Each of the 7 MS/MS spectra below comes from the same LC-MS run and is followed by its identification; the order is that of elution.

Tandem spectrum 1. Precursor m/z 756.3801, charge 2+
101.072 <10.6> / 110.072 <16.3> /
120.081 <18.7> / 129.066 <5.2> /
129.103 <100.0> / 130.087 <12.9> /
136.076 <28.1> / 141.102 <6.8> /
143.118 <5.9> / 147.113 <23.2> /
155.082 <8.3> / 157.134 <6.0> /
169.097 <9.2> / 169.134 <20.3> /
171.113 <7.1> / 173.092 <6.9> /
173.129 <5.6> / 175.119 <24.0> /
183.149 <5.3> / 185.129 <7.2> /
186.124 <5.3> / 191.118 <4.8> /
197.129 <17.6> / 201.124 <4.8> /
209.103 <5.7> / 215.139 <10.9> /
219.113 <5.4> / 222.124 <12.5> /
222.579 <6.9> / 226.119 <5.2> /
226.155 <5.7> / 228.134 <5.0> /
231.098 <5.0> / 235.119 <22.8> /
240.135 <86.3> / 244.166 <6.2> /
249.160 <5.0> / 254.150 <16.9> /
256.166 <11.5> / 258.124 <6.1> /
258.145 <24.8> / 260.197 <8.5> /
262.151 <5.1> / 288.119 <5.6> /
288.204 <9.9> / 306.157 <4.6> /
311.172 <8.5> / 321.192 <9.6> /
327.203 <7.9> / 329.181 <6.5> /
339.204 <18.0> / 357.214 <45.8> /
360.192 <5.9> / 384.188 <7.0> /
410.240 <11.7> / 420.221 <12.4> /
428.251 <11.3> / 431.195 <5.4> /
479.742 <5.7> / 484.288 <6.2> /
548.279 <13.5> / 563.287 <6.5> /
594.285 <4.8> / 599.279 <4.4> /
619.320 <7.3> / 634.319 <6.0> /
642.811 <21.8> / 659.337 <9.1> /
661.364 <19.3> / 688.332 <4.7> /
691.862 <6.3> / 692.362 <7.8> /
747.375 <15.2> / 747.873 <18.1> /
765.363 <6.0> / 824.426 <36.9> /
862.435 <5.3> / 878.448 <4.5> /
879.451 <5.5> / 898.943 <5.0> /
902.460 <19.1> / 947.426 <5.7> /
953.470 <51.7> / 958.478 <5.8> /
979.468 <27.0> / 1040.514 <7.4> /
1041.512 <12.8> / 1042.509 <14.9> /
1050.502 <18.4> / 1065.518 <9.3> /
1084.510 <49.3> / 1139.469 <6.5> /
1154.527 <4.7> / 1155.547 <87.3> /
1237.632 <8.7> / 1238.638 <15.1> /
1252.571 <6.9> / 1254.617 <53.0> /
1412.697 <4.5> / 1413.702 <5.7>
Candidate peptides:
- EKVAMEYLQSASR - high, 99%
Calculated monoisotopic mass: 1510.7450 Da; Mass error: +0.4 ppm; Neutral mass: 1510.746 Da
Peak annotations:
y1 +R 175.119
y2 +S 262.151
y4 +SA 420.221
y5 +Q 548.279
y6 +L 661.364
y7 +Y 824.426
y8 +E 953.470
y9 +M 1084.510
y10 +A 1155.547
y11 +V 1254.617
y12++ +K 691.862
b2 +EK 258.145
b3 +V 357.214
b4 +A 428.251
b6 +ME 688.332
b2-H2O 240.135
b3-H2O 339.204
b4-H2O 410.240
parent-H2O++ 747.375
parent-NH3++ 747.873
int VA-CO 143.118
int VA 171.113
int LQS-H2O 311.172
int LQS 329.181
int VAME 431.195
Q immonium 101.072
Y immonium 136.076
y12++ 13C 692.362

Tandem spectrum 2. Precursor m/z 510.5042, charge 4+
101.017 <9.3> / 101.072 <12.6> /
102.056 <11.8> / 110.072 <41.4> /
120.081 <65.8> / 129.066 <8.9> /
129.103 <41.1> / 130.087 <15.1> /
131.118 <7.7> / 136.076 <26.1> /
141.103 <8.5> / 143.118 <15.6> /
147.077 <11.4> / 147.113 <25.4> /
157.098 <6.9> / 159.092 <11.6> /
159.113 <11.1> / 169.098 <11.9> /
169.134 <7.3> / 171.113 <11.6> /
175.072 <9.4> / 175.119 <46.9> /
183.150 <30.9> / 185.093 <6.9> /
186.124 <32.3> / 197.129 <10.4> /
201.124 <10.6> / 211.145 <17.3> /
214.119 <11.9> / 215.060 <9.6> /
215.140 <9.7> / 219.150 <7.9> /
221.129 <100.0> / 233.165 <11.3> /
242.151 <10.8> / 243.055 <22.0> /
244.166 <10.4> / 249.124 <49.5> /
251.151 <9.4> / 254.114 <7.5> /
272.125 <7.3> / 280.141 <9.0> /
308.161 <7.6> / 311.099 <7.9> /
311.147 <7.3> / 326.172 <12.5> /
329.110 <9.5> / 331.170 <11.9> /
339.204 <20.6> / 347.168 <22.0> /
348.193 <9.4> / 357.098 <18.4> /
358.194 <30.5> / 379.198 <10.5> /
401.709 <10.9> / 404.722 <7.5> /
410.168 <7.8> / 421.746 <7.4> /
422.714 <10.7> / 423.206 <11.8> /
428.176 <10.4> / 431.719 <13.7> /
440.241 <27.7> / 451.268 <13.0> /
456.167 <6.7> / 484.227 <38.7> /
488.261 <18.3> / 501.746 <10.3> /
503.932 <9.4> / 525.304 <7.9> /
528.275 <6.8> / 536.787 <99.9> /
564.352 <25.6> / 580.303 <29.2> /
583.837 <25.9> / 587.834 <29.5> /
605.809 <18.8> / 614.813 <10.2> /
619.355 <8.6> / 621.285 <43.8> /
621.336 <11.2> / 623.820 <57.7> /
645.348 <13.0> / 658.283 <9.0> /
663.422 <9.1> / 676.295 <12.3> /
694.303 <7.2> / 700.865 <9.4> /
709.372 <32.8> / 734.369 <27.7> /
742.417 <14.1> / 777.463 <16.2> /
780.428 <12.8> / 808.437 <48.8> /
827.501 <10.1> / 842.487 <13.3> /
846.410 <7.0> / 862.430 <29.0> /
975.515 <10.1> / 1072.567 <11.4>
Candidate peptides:
- TFVN[Deamidated]GSSVSSPIQLHHGDR - high, 99%
Calculated monoisotopic mass: 2037.9868 Da; Mass error: +0.4 ppm; Neutral mass: 2037.988 Da
Peak annotations:
y1 +R 175.119
y3 +GD 347.168
y4 +H 484.227
y5 +H 621.285
y5++ 311.147
y6 +L 734.369
y7 +Q 862.430
y7++ 431.719
y8 +I 975.515
y8++ 488.261
y9 +P 1072.567
y9++ 536.787
y9+++ 358.194
y10++ +S 580.303
y11++ +S 623.820
y16++ 846.410
b2 +TF 249.124
b3 +V 348.193
b7 694.303
y7-H2O++ 422.714
y7-NH3++ 423.206
y9-NH3++ 528.275
y11-H2O++ 614.813
b7-H2O 676.295
a2 221.129
int SS-CO 147.077
int SP-CO 157.098
int SS 175.072
int PI-CO 183.150
int SP 185.093
int PI 211.145
int IQ 242.151
int LH 251.151
int VN[Deamidated]G 272.125
int PIQ 339.204
Q immonium 101.072
H immonium 110.072
F immonium 120.081

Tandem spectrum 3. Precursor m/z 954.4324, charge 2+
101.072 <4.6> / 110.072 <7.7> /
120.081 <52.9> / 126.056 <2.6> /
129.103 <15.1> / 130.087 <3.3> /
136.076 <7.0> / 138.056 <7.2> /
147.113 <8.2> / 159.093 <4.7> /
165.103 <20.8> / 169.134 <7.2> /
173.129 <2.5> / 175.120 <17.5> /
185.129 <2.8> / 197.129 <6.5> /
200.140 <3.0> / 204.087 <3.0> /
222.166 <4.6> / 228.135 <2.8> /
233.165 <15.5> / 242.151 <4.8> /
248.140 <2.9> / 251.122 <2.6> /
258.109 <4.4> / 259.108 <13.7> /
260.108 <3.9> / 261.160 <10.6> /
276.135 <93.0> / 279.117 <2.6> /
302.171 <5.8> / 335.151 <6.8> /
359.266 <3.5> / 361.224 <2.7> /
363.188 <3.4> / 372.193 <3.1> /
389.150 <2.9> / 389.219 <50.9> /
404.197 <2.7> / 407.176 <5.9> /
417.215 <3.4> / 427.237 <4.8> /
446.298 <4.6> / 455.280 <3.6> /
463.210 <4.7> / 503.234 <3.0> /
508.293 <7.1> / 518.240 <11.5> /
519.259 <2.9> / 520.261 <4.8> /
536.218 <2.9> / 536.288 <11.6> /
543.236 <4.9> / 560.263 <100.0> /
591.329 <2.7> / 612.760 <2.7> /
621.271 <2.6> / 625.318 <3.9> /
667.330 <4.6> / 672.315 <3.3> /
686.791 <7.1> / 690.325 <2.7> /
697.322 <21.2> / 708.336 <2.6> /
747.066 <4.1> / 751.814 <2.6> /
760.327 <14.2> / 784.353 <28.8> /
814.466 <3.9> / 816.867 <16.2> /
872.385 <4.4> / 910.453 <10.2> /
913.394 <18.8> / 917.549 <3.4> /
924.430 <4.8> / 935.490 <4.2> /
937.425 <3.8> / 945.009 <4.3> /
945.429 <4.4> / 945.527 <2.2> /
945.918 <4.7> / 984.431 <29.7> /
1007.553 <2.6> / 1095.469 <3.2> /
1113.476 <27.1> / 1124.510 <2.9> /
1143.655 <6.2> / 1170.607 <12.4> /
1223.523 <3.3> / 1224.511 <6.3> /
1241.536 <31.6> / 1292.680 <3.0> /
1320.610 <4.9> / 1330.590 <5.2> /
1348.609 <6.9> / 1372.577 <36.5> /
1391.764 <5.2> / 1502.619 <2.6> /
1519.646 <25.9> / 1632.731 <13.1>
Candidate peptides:
- FQLFMQEAESHPQC[Carbamidomethyl]R - high, 99%
Calculated monoisotopic mass: 1906.8454 Da; Mass error: +2.5 ppm; Neutral mass: 1906.850 Da
Peak annotations:
y1 +R 175.120
y2 +C[Carbamidomethyl] 335.151
y3 +Q 463.210
y4 +P 560.263
y5 +H 697.322
y6 +S 784.353
y7 +E 913.394
y8 +A 984.431
y9 +E 1113.476
y10 +Q 1241.536
y10++ 621.271
y11 +M 1372.577
y11++ 686.791
y12 +F 1519.646
y12++ 760.327
y13 +L 1632.731
y13++ 816.867
b2 +FQ 276.135
b3 +L 389.219
b4 +F 536.288
b5 +M 667.330
b7 +QE 924.430
b9 +AE 1124.510
b11 +SH 1348.609
y4-NH3 543.236
y9-H2O 1095.469
y10-H2O 1223.523
y10-NH3 1224.511
y10-NH3++ 612.760
y12-NH3 1502.619
y12-NH3++ 751.814
y14-NH3++ 872.385
b2-NH3 259.108
b3-NH3 372.193
b4-NH3 519.259
b11-H2O 1330.590
a2 248.140
a3 361.224
a4 508.293
a11 1320.610
parent-H2O++ 945.429
parent-NH3++ 945.918
int LF-CO 233.165
int QL 242.151
int FM-CO 251.122
int QE 258.109
int MQ 260.108
int LF 261.160
int FM 279.117
int MQE 389.150
int FMQ 407.176
int QLFM 520.261
int FMQE 536.218
Q immonium 101.072
H immonium 110.072
F immonium 120.081

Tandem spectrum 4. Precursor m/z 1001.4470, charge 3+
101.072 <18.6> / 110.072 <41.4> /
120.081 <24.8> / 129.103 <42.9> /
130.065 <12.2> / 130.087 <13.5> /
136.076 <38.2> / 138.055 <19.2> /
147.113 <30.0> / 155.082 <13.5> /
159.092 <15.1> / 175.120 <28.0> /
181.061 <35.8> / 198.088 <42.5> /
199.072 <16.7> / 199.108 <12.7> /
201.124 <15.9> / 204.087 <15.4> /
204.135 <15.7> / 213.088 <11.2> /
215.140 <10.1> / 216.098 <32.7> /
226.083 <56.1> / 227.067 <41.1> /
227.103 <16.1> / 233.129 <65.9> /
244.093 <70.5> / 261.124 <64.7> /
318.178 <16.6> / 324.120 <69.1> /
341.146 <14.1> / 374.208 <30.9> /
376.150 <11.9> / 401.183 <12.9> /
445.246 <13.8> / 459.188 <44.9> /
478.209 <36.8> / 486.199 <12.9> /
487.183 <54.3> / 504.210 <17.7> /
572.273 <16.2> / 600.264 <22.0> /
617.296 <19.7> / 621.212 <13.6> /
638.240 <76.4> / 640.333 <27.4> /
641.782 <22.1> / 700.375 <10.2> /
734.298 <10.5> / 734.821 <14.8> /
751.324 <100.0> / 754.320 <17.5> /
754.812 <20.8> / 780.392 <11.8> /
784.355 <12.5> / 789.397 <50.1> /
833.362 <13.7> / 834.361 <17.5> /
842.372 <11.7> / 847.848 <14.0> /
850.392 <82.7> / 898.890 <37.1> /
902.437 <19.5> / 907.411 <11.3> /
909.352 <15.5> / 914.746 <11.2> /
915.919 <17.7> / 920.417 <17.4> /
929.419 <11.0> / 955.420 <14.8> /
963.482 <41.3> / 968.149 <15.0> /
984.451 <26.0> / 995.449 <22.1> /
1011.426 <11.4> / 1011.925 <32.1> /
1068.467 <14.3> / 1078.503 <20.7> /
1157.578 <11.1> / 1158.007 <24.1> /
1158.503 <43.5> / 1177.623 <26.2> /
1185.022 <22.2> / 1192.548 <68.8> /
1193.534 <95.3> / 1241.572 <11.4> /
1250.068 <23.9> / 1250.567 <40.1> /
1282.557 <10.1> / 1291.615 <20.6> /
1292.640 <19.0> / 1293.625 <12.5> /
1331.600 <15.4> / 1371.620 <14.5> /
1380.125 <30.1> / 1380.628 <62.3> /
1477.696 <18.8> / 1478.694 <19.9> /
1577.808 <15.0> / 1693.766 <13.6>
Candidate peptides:
- QDPYIASMEHHTDWVNDIVLC[Carbamidomethyl]C[Carbamidomethyl]NGK - high, 99%
Calculated monoisotopic mass: 3001.3157 Da; Mass error: +1.2 ppm; Neutral mass: 3001.319 Da
Peak annotations:
y1 +K 147.113
y2 +G 204.135
y3 +N 318.178
y4 +C[Carbamidomethyl] 478.209
y5 +C[Carbamidomethyl] 638.240
y6 +L 751.324
y7 +V 850.392
y8 +I 963.482
y9 +D 1078.503
y10 +N 1192.548
y11 +V 1291.615
y12 +W 1477.696
y14 +TD 1693.766
y15++ +H 915.919
y16++ +H 984.451
y19++ +SME 1158.007
y20++ +A 1193.534
y21++ +I 1250.068
y22++ +Y 1331.600
y23++ +P 1380.125
y23+++ 920.417
b2 +QD 244.093
b3 +P 341.146
b4 +Y 504.210
b5 +I 617.296
y1-H2O 129.103
y1-NH3 130.087
y5-NH3 621.212
y6-NH3 734.298
y7-NH3 833.362
y15-NH3++ 907.411
y20-NH3++ 1185.022
y23-NH3++ 1371.620
b2-H2O 226.083
b2-NH3 227.067
b3-NH3 324.120
b4-H2O 486.199
b4-NH3 487.183
b5-NH3 600.264
b13-H2O++ 754.320
b13-NH3++ 754.812
b14-NH3++ 847.848
b17-H2O++ 1011.426
b17-NH3++ 1011.925
b18-NH3++ 1068.467
a1 101.072
a2 216.098
parent-H2O+++ 995.449
int DP 213.088
int PY-CO 233.129
int PY 261.124
int PYI 374.208
int DPY 376.150
int DWV 401.183
int PYIA 445.246
H immonium 110.072
Y immonium 136.076
W immonium 159.092
y19++ 13C 1158.503
y21++ 13C 1250.567
y23++ 13C 1380.628
y12 13C 1478.694

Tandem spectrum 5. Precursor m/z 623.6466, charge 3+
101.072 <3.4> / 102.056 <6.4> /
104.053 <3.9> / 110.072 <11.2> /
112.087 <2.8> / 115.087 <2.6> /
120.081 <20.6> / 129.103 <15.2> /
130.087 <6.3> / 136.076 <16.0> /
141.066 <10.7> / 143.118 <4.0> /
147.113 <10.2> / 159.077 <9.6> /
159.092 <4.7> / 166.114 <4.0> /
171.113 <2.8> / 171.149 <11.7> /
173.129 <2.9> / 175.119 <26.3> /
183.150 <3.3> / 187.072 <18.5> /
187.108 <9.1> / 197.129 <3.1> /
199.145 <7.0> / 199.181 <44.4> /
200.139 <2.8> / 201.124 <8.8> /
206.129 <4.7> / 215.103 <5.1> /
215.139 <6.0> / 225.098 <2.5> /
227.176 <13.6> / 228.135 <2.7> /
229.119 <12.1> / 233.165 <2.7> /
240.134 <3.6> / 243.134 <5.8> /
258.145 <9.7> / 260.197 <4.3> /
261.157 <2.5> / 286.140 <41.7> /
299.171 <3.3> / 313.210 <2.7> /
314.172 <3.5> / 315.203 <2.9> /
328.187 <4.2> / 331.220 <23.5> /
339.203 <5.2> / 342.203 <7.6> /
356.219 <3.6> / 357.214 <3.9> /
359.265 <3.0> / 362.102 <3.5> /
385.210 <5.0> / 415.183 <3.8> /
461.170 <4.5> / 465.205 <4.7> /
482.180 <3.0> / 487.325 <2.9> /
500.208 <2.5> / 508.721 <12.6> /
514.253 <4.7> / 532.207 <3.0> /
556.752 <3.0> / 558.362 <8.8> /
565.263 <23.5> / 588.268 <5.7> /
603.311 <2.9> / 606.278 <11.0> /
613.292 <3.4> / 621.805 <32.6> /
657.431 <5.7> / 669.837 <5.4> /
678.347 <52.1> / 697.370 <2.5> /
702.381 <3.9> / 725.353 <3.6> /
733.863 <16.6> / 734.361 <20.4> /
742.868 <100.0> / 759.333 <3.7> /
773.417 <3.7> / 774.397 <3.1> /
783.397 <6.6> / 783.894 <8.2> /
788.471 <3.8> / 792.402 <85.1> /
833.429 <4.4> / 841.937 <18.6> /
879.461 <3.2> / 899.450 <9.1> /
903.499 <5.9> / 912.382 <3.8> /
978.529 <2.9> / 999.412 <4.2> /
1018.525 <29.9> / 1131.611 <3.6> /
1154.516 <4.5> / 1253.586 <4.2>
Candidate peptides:
- ADVVELLLSHADC[Carbamidomethyl]DRR - high, 99%
Calculated monoisotopic mass: 1867.9210 Da; Mass error: -1.6 ppm; Neutral mass: 1867.918 Da
Peak annotations:
y1 +R 175.119
y2 +R 331.220
y2++ 166.114
y4 +C[Carbamidomethyl]D 606.278
y7++ +HAD 465.205
y8++ +S 508.721
y9++ +L 565.263
y10++ +L 621.805
y11++ +L 678.347
y12++ +E 742.868
y13++ +V 792.402
y14++ +V 841.937
y15++ +D 899.450
b2 +AD 187.072
b3 +V 286.140
b4 +V 385.210
b5 +E 514.253
y2-H2O 313.210
y4-H2O 588.268
y7-NH3 912.382
y8-NH3 999.412
y8-NH3++ 500.208
y9-NH3++ 556.752
y10-NH3++ 613.292
y11-NH3++ 669.837
y12-H2O++ 733.863
y12-NH3++ 734.361
y13-H2O++ 783.397
y13-NH3++ 783.894
y14-NH3++ 833.429
a2 159.077
a3 258.145
a4 357.214
int VV-CO 171.149
int LS-CO 173.129
int DV-CO 187.108
int VV 199.145
int LL-CO 199.181
int LS 201.124
int DV 215.103
int EL-CO 215.139
int SH 225.098
int LL 227.176
int VE 229.119
int EL 243.134
int DVV 314.172
int VVE 328.187
int VEL 342.203
int ELL 356.219
E immonium 102.056
H immonium 110.072
R-NH3 immonium 112.087

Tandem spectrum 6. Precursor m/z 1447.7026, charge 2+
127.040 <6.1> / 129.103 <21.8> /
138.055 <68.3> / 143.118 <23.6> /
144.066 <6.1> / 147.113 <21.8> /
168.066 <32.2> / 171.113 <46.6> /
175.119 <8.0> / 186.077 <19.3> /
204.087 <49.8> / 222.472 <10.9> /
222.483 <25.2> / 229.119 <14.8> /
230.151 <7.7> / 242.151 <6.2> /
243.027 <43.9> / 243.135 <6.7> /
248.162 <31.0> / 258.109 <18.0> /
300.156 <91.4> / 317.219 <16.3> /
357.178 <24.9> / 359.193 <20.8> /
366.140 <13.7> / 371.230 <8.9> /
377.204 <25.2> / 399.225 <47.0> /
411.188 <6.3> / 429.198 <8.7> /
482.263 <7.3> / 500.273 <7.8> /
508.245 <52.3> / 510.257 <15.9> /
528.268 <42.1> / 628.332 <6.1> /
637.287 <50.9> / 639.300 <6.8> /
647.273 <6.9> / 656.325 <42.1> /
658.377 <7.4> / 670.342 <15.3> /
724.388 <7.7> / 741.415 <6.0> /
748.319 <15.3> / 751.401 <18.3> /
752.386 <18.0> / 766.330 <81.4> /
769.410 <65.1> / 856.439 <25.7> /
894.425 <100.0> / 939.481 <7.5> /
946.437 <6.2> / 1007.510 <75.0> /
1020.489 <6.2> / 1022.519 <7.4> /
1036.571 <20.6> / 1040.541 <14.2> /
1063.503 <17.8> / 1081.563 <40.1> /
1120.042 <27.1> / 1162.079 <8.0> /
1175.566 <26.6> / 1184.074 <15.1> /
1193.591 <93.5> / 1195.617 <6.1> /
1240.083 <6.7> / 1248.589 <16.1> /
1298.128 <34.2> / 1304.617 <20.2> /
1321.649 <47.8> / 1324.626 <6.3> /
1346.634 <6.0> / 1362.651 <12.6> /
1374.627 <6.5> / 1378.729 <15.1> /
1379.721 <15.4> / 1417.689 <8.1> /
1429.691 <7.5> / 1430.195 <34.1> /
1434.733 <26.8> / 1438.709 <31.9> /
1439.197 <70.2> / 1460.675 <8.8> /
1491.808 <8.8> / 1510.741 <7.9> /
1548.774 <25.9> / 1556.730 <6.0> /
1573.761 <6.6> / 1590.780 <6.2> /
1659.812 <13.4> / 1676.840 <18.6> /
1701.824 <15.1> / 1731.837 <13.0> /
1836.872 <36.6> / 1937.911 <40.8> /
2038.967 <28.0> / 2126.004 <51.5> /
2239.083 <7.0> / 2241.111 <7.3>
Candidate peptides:
- GLEVEQLSTTC[Carbamidomethyl]QNLQWLKEEMETK - high, 99%
Calculated monoisotopic mass: 2893.3838 Da; Mass error: +2.4 ppm; Neutral mass: 2893.391 Da
Peak annotations:
y1 +K 147.113
y2 +T 248.162
y3 +E 377.204
y4 +M 508.245
y5 +E 637.287
y6 +E 766.330
y7 +K 894.425
y8 +L 1007.510
y9 +W 1193.591
y10 +Q 1321.649
y11 +L 1434.733
y12 +N 1548.774
y13 +Q 1676.840
y14 +C[Carbamidomethyl] 1836.872
y15 +T 1937.911
y16 +T 2038.967
y17 +S 2126.004
y17++ 1063.503
y18 +L 2239.083
y18++ 1120.042
y19++ +Q 1184.074
y20++ +E 1248.589
y21++ +V 1298.128
y22++ +E 1362.651
b2 +GL 171.113
b3 +E 300.156
b4 +V 399.225
b5 +E 528.268
b6 +Q 656.325
b7 +L 769.410
b8 +S 856.439
b12 1346.634
b13 +N 1460.675
b14 +L 1573.761
b15 +Q 1701.824
y1-H2O 129.103
y2-H2O 230.151
y3-H2O 359.193
y6-H2O 748.319
y10-NH3 1304.617
y13-NH3 1659.812
y20-NH3++ 1240.083
b5-H2O 510.257
b6-NH3 639.300
b7-H2O 751.401
b7-NH3 752.386
b9-H2O 939.481
b14-NH3 1556.730
b19-NH3 2241.111
a2 143.118
a4 371.230
a5 500.273
a6 628.332
a7 741.415
parent-H2O++ 1438.709
parent-NH3++ 1439.197
int EV 229.119
int QL 242.151
int LE 243.135
int EQ 258.109
int VEQ 357.178

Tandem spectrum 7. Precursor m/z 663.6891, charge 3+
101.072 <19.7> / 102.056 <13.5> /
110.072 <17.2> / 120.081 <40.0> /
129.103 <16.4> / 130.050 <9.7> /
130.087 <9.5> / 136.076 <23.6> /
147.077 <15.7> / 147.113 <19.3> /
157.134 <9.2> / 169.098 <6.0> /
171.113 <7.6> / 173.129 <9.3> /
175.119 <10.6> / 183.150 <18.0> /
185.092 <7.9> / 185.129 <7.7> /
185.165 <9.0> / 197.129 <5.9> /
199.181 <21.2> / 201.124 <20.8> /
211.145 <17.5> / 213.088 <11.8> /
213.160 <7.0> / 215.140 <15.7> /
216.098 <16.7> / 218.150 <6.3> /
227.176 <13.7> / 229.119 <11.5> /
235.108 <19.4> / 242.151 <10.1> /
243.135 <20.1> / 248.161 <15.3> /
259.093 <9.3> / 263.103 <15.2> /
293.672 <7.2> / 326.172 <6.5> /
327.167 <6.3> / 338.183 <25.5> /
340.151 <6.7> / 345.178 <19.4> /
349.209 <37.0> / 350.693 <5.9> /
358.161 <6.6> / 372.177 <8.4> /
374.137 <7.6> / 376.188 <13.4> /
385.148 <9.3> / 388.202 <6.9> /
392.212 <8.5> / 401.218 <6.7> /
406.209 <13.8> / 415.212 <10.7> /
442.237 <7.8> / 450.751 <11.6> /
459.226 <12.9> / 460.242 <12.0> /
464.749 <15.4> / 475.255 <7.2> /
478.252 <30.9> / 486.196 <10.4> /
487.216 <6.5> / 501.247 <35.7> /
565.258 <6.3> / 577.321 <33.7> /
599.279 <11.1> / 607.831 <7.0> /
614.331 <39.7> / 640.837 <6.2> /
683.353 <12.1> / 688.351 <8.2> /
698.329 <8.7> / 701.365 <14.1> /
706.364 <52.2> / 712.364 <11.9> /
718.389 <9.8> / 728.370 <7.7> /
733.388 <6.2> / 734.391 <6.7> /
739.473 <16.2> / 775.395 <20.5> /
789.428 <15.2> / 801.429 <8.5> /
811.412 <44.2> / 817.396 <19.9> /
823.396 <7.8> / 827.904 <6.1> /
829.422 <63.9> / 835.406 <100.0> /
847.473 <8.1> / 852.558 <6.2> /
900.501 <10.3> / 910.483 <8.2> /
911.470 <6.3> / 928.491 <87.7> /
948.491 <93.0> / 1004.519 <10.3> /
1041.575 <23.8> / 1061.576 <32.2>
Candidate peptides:
- SIHYISQVLLEEVETTK - high, 99%
Calculated monoisotopic mass: 1988.0466 Da; Mass error: -0.6 ppm; Neutral mass: 1988.045 Da
Peak annotations:
y1 +K 147.113
y2 +T 248.161
y3 +T 349.209
y4 +E 478.252
y5 +V 577.321
y6 +E 706.364
y7 +E 835.406
y8 +L 948.491
y9 +L 1061.576
b2 +SI 201.124
b3 +H 338.183
b4 +Y 501.247
b5 +I 614.331
b6 +S 701.365
b7 +Q 829.422
b7++ 415.212
b8 +V 928.491
b8++ 464.749
b9 +L 1041.575
y1-H2O 129.103
y1-NH3 130.087
y4-H2O 460.242
y6-H2O 688.351
y7-H2O 817.396
b6-H2O 683.353
b7-H2O 811.412
b7-H2O++ 406.209
b8-H2O 910.483
b8-NH3 911.470
a2 173.129
a7 801.429
a8 900.501
int VL-CO 185.165
int LL-CO 199.181
int VL 213.160
int LE-CO 215.140
int SQ 216.098
int LL 227.176
int EV 229.119
int LE 243.135
int EE 259.093
int EEV-H2O 340.151
int EEV 358.161
int LEE 372.177
Q immonium 101.072
E immonium 102.056
H immonium 110.072
Y immonium 136.076

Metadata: In terms of species, the sample is from Homo sapiens. Experimental condition: material: bladder tissue; method: LC-MS/MS, Q Exactive HF. The protein sample was treated with trypsin for digestion. The spectra were recorded with HCD fragmentation.